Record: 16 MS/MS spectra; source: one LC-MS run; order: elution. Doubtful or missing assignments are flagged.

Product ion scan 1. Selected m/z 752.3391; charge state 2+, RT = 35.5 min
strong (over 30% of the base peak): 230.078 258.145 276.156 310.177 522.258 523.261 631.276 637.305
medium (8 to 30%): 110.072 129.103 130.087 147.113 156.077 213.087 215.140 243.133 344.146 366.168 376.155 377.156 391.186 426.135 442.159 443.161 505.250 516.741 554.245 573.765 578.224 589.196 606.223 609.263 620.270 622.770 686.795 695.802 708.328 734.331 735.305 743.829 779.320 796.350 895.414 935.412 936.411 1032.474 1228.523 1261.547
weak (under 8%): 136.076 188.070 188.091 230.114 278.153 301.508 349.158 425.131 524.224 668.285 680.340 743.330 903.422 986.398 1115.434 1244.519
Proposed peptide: IEN[+0.9840]NHVQNYDEK
Chance of being right: 75%
Not ruled out: IENN[+0.9840]HVQNYDEK, probability 25%
The peaks do not settle the modification site.
Annotation (first sequence):
mz,ion
147.113,y1
276.156,y2
391.186,y3
554.245,y4
668.285,y5
796.350,y6
895.414,y7
1032.474,y8
516.741,y8^2
573.765,y9^2
1261.547,y10
631.276,y10^2
695.802,y11^2
243.133,b2
609.263,b5
708.328,b6
1228.523,b10
129.103,y1-18
130.087,y1-17
258.145,y2-18
779.320,y6-17
1244.519,y10-17
622.770,y10-17^2
686.795,y11-18^2
215.140,a2
680.340,a6
743.330,precursor-18^2
743.829,precursor-17^2
230.078,int N[+0.9840]N
110.072,imm(H)
136.076,imm(Y)

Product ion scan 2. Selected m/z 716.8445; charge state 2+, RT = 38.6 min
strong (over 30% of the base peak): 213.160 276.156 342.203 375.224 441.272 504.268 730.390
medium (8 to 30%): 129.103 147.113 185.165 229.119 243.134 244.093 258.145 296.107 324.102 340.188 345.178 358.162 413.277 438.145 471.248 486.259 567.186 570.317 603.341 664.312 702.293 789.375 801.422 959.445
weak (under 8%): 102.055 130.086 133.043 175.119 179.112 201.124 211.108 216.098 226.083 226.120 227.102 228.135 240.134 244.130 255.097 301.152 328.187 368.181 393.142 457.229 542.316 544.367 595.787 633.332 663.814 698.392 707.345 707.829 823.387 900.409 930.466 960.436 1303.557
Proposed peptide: KDEEEAPPPTYR at M+1
Chance of being right: 90%
Modifications: none
Elemental formula: C62H94N16O23
Annotation:
mz,ion
175.119,y1
633.332,y5
730.390,y6
801.422,y7
930.466,y8
1303.557,y11
244.130,b2
702.293,b6
457.229,y8-17^2
226.120,b2-18
227.102,b2-17
345.178,a3
707.345,precursor-18^2
707.829,precursor-17^2
102.055,imm(E)

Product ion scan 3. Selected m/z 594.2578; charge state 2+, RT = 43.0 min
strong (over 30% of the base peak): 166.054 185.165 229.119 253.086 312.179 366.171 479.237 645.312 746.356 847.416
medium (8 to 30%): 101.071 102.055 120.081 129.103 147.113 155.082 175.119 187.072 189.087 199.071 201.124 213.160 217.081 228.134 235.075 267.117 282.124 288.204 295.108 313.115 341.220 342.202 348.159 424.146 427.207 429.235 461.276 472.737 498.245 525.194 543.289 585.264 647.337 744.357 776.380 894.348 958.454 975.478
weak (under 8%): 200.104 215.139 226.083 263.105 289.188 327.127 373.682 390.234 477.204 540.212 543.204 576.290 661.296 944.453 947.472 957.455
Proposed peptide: ENS[-18.0106]ETFADHR
Chance of being right: 50%
Not ruled out: E[-18.0106]NSETFADHR, probability 25%; ENSE[-18.0106]TFADHR, probability 15%
The peaks do not settle the modification site.
Annotation (first sequence):
mz,ion
175.119,y1
312.179,y2
427.207,y3
498.245,y4
645.312,y5
746.356,y6
373.682,y6^2
313.115,b3
543.204,b5
226.083,b2-18
295.108,b3-18
424.146,b4-18
525.194,b5-18
102.055,a1
120.081,imm(F)

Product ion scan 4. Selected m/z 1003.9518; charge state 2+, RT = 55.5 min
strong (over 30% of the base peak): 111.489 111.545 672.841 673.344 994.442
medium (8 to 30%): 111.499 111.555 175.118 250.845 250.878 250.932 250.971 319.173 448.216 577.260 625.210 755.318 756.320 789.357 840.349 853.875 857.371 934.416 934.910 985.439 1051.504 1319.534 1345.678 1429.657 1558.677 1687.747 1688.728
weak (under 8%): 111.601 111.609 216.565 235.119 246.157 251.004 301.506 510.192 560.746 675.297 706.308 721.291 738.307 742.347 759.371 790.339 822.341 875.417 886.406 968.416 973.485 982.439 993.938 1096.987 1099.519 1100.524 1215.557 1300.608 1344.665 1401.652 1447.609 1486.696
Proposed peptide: LGEELQSEREEEEEGSR at M+1
Chance of being right: 99%
Modifications: none
Elemental formula: C79H128N24O37
Annotation:
mz,ion
175.118,y1
319.173,y3
448.216,y4
577.260,y5
706.308,y6
560.746,y9^2
789.357,y13^2
853.875,y14^2
886.406,b8
1300.608,b11
1429.657,b12
1558.677,b13
1687.747,b14
1319.534,y11-17
1447.609,y12-17
1688.728,y14-18
1401.652,a12
994.442,precursor-18^2

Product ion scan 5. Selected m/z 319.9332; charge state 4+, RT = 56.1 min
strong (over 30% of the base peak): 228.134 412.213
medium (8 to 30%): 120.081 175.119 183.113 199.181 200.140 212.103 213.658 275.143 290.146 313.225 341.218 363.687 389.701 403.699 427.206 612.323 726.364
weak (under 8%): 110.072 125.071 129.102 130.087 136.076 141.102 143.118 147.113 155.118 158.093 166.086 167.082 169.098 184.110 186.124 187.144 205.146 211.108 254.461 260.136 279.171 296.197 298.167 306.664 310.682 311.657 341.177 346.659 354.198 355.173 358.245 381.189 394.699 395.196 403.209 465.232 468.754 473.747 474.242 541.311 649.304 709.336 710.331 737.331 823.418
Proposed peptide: INLIPNK[+57.0215]HDR
Chance of being right: 75%
Annotation:
mz,ion
175.119,y1
290.146,y2
427.206,y3
612.323,y4
306.664,y4^2
726.364,y5
363.687,y5^2
823.418,y6
412.213,y6^2
275.143,y6^3
468.754,y7^2
228.134,b2
341.218,b3
158.093,y1-17
709.336,y5-17
355.173,y5-17^2
403.209,y6-18^2
403.699,y6-17^2
211.108,b2-17
200.140,a2
313.225,a3
184.110,int PN-28
212.103,int PN
649.304,int PNK[+57.0215]HD
110.072,imm(H)

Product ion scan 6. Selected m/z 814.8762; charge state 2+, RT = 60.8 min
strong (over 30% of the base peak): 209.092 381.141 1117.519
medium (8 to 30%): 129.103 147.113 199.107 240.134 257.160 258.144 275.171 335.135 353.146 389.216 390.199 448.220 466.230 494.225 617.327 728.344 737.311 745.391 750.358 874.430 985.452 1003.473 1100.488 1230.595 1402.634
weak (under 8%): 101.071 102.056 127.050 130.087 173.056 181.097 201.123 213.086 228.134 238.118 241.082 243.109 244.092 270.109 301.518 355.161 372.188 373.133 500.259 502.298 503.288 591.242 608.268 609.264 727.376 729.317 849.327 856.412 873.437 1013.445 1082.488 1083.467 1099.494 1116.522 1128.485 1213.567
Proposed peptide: EPGDLNEEQNLN[+0.9840]QK
Chance of being right: 60%
Not ruled out: EPGDLNEEQN[+0.9840]LNQK, probability 35%
The peaks do not settle the modification site.
Annotation (first sequence):
mz,ion
147.113,y1
275.171,y2
390.199,y3
503.288,y4
617.327,y5
745.391,y6
874.430,y7
1003.473,y8
1117.519,y9
1230.595,y10
1402.634,y12
750.358,y13^2
129.103,y1-18
130.087,y1-17
257.160,y2-18
258.144,y2-17
372.188,y3-18
856.412,y7-18
985.452,y8-18
1099.494,y9-18
1100.488,y9-17
1213.567,y10-17
209.092,b2-18
381.141,b4-18
494.225,b5-18
608.268,b6-18
609.264,b6-17
737.311,b7-18
102.056,a1
199.107,a2
173.056,int GD
228.134,int LN
243.109,int QN
244.092,int NE
270.109,int PGD
101.071,imm(Q)

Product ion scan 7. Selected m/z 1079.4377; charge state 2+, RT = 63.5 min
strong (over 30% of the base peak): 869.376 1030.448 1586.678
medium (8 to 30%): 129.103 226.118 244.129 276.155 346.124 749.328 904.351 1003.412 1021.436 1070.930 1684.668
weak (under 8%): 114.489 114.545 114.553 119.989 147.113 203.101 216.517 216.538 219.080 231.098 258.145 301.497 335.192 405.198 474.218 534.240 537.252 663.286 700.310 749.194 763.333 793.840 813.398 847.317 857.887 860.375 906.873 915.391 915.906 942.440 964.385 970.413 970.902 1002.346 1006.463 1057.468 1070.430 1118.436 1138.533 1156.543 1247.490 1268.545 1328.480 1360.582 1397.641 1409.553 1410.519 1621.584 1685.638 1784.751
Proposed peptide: TEDKPEIEDVGS[+79.9663]DEEEEK
Chance of being right: 95%
Modifications: phosphorylation on S12
Elemental formula: C84H133N20O44P
Mass error: +4.0 ppm
Annotation:
mz,ion
147.113,y1
276.155,y2
405.198,y3
534.240,y4
663.286,y5
906.873,y15^2
964.385,y16^2
231.098,b2
346.124,b3
474.218,b4
700.310,b6
813.398,b7
942.440,b8
1057.468,b9
1156.543,b10
129.103,y1-18
258.145,y2-18
904.351,y8-98
1003.412,y9-98
1247.490,y11-98
1360.582,y12-98
1586.678,y14-98
793.840,y14-98^2
857.887,y15-98^2
915.391,y16-98^2
1138.533,b10-18
203.101,a2
1030.448,precursor-98^2
1070.430,precursor-18^2
244.129,int DK
1070.930,precursor-18^2+i

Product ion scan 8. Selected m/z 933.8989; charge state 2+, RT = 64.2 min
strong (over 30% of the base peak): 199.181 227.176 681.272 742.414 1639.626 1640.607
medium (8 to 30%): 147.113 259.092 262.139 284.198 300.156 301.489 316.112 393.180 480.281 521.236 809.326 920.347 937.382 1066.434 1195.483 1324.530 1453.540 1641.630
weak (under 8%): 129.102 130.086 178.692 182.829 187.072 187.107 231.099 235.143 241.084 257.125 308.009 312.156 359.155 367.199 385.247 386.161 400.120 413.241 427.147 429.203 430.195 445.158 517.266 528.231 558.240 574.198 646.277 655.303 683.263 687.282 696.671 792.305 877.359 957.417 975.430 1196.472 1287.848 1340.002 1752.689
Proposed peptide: ILGEEEEEQQC[+57.0215]QMDK at M+1
Chance of being right: 99%
Modifications: carbamidomethylation on C11
Elemental formula: C74H120N20O32S2
Annotation:
mz,ion
147.113,y1
262.139,y2
393.180,y3
521.236,y4
681.272,y5
809.326,y6
937.382,y7
1066.434,y8
1195.483,y9
1324.530,y10
1453.540,y11
1639.626,y13
1752.689,y14
227.176,b2
284.198,b3
413.241,b4
129.102,y1-18
130.086,y1-17
792.305,y6-17
920.347,y7-17
199.181,a2
385.247,a4
187.072,int GE
231.099,int EE-28
241.084,int EE-18
257.125,int QQ
259.092,int EE
300.156,int LGE
316.112,int GEE
445.158,int GEEE

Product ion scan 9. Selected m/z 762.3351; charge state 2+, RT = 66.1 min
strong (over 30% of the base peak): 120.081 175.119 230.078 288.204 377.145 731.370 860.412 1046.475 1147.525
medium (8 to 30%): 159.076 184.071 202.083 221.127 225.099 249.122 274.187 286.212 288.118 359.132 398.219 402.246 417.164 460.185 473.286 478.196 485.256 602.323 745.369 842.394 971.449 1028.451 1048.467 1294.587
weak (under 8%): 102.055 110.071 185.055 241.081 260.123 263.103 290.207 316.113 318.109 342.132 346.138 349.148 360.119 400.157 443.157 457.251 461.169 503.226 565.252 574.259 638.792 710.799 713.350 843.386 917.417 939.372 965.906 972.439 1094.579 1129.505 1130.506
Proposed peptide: NDFTE[+57.0215]EEEAQVR
Chance of being right: 75%
Annotation:
mz,ion
175.119,y1
274.187,y2
402.246,y3
473.286,y4
602.323,y5
731.370,y6
860.412,y7
1046.475,y8
1147.525,y9
1294.587,y10
230.078,b2
377.145,b3
478.196,b4
842.394,y7-18
843.386,y7-17
1129.505,y9-18
1130.506,y9-17
638.792,y10-18^2
359.132,b3-18
360.119,b3-17
460.185,b4-18
461.169,b4-17
202.083,a2
349.148,a3
221.127,int FT-28
249.122,int FT
260.123,int TE[+57.0215]-28
263.103,int DF
288.118,int TE[+57.0215]
316.113,int E[+57.0215]E
417.164,int TE[+57.0215]E
102.055,imm(E)
120.081,imm(F)

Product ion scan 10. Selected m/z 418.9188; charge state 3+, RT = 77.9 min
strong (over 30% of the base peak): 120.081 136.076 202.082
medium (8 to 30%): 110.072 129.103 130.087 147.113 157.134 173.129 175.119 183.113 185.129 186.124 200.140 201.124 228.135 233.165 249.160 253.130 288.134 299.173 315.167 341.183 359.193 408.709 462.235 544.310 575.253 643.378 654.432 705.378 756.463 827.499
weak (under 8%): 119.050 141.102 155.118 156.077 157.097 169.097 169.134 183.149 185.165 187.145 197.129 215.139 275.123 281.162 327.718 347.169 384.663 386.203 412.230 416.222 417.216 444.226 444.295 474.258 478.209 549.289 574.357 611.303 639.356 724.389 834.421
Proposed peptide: LSNLALVK[+57.0215]PDK
Chance of being right: 75%
Annotation:
mz,ion
147.113,y1
359.193,y3
544.310,y4
643.378,y5
756.463,y6
827.499,y7
201.124,b2
315.167,b3
129.103,y1-18
130.087,y1-17
341.183,y3-18
183.113,b2-18
173.129,a2
299.173,int NLA
386.203,int SNLA

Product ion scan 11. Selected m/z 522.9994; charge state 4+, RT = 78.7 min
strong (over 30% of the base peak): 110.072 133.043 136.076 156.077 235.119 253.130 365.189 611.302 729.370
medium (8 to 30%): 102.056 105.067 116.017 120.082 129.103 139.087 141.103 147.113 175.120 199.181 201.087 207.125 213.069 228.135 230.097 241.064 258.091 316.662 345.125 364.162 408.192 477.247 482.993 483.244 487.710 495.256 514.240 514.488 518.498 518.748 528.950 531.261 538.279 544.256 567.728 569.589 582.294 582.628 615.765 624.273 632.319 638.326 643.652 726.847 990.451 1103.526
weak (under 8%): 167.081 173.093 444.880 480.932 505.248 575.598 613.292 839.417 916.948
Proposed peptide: C[+57.0215]PSC[+57.0215]GSHYK[+57.0215]LIPHELPH
Chance of being right: 50%
Not ruled out: C[+57.0215]PSC[+57.0215]GSH[+57.0215]YKLIPHELPH, probability 25%
The peaks do not settle the modification site.
Annotation (first sequence):
mz,ion
156.077,y1
253.130,y2
495.256,y4
632.319,y5
316.662,y5^2
729.370,y6
365.189,y6^2
480.932,y11^3
528.950,y13^3
582.294,y14^3
611.302,y15^3
643.652,y16^3
482.993,y16^4
258.091,b2
345.125,b3
567.728,b9^2
624.273,b10^2
235.119,y2-18
477.247,y4-18
133.043,a1
230.097,a2
518.498,precursor-18^4
518.748,precursor-17^4
364.162,int PHE
102.056,imm(E)
110.072,imm(H)
136.076,imm(Y)
483.244,y16^4+i
582.628,y14^3+i

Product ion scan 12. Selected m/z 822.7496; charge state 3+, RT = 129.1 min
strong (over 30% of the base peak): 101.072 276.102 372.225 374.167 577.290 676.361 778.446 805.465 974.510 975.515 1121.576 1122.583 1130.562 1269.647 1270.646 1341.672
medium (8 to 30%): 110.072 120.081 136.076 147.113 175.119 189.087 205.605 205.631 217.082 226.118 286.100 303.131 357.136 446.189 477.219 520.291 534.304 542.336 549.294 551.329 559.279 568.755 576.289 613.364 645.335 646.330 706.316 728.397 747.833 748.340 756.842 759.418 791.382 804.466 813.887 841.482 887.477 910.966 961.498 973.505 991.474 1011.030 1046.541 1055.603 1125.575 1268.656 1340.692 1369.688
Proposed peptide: DTSAAVTHSEHFQTLLDAGLPQK
Chance of being right: 99%
Modifications: none
Elemental formula: C107H168N30O37
Mass error: +3.4 ppm
Annotation:
mz,ion
147.113,y1
372.225,y3
542.336,y5
613.364,y6
728.397,y7
841.482,y8
1055.603,y10
910.966,y16^2
961.498,y17^2
1011.030,y18^2
1046.541,y19^2
1125.575,y21^2
217.082,b2
446.189,b5
568.755,b11^2
706.316,b13^2
756.842,b14^2
991.474,b19^2
286.100,b3-18
357.136,b4-18
747.833,b14-18^2
748.340,b14-17^2
189.087,a2
101.072,imm(Q)
110.072,imm(H)
120.081,imm(F)

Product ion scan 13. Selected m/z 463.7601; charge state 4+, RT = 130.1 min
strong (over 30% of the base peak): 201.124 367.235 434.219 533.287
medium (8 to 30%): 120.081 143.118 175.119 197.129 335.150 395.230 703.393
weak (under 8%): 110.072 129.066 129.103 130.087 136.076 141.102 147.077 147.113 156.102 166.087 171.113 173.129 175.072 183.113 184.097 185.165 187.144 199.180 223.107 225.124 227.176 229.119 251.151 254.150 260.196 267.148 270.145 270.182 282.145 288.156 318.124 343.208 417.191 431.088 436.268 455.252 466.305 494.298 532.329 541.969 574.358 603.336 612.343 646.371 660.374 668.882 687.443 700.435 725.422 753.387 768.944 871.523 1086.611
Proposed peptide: DLSSIIHTNPSLK[+57.0215]ELK
Chance of being right: 65%
Not ruled out: DLSSIIHTNPSLKE[+57.0215]LK, probability 5%
The peaks do not settle the modification site.
Annotation (first sequence):
mz,ion
147.113,y1
260.196,y2
574.358,y4
687.443,y5
871.523,y7
436.268,y7^2
1086.611,y9
612.343,y10^2
668.882,y11^2
725.422,y12^2
768.944,y13^2
541.969,y14^3
229.119,b2
129.103,y1-18
130.087,y1-17
603.336,y10-18^2
660.374,y11-17^2
201.124,a2
288.156,a3
110.072,imm(H)

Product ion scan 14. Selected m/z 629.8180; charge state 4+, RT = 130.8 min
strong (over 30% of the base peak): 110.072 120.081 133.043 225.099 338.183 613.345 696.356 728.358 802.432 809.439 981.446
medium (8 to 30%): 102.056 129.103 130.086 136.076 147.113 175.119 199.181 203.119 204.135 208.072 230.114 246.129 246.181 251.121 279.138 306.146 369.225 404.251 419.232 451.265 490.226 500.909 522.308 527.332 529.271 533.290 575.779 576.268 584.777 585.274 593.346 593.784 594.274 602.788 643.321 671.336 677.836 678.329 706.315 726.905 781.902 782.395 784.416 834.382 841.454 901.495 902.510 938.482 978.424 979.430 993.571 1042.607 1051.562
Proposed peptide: QHTLHAPGSTSSVC[+57.0215]LELYESLGK at M+2
Chance of being right: 90%
Modifications: carbamidomethylation on C14
Elemental formula: C108H172N30O37S
Annotation:
mz,ion
147.113,y1
204.135,y2
404.251,y4
533.290,y5
696.356,y6
809.439,y7
938.482,y8
1051.562,y9
602.788,b12^2
129.103,y1-18
130.086,y1-17
671.336,b6-17
593.784,b12-18^2
594.274,b12-17^2
643.321,b13-18^2
102.056,imm(E)
110.072,imm(H)
133.043,imm(C(cam))
136.076,imm(Y)

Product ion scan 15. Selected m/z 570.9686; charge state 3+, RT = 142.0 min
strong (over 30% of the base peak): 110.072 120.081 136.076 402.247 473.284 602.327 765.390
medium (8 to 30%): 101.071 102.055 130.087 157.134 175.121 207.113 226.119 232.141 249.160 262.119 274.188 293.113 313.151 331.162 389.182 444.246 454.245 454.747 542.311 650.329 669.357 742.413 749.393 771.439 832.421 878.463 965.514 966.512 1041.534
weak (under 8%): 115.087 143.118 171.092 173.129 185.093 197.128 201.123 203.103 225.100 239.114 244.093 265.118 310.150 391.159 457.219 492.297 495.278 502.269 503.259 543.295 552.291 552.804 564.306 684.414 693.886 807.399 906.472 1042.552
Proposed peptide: TTQIPQYLYEAGIGR at M+1
Chance of being right: 99%
Modifications: none
Elemental formula: C77H120N20O24
Annotation:
mz,ion
175.121,y1
232.141,y2
402.247,y4
473.284,y5
602.327,y6
765.390,y7
1041.534,y9
203.103,b2
331.162,b3
444.246,b4
669.357,b6
832.421,b7
185.093,b2-18
313.151,b3-18
226.119,int PQ
265.118,int YE-28
293.113,int YE
389.182,int PQY
502.269,int IPQY
101.071,imm(Q)
102.055,imm(E)
136.076,imm(Y)

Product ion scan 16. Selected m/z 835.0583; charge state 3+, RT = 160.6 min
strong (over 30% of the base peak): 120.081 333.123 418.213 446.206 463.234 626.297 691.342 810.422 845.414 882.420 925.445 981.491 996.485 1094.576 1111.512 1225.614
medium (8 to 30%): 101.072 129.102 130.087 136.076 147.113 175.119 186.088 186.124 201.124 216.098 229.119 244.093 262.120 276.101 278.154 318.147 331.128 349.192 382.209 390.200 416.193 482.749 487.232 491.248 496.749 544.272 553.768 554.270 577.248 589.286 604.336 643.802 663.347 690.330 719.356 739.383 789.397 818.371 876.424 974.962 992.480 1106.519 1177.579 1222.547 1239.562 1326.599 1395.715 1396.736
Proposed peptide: GSVK[+57.0215]DFPGFNASQDADALYNAMK
Chance of being right: 65%
Not ruled out: [+57.0215]-GSVKDFPGFNASQDADALYNAMK, probability 5%
The peaks do not settle the modification site.
Annotation (first sequence):
mz,ion
147.113,y1
278.154,y2
349.192,y3
463.234,y4
626.297,y5
739.383,y6
810.422,y7
925.445,y8
996.485,y9
1111.512,y10
1239.562,y11
1326.599,y12
544.272,b5
691.342,b6
845.414,b8
992.480,b9
496.749,b9^2
1106.519,b10
553.768,b10^2
1177.579,b11
589.286,b11^2
129.102,y1-18
130.087,y1-17
446.206,y4-17
1222.547,y11-17
663.347,a6
186.088,int NA
216.098,int SQ
244.093,int QD
262.120,int FN
331.128,int SQD
416.193,int PGFN
487.232,int PGFNA
101.072,imm(Q)
120.081,imm(F)
136.076,imm(Y)

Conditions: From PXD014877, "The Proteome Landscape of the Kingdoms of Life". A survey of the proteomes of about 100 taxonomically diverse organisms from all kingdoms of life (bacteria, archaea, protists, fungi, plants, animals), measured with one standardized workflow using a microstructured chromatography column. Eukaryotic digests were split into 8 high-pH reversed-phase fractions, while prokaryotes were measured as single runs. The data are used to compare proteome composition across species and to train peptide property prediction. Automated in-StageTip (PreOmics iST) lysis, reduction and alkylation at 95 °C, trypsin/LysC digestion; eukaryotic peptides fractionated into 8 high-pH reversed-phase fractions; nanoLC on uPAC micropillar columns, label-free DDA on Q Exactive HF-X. The digest was prepared with trypsin. Dissociation method: HCD.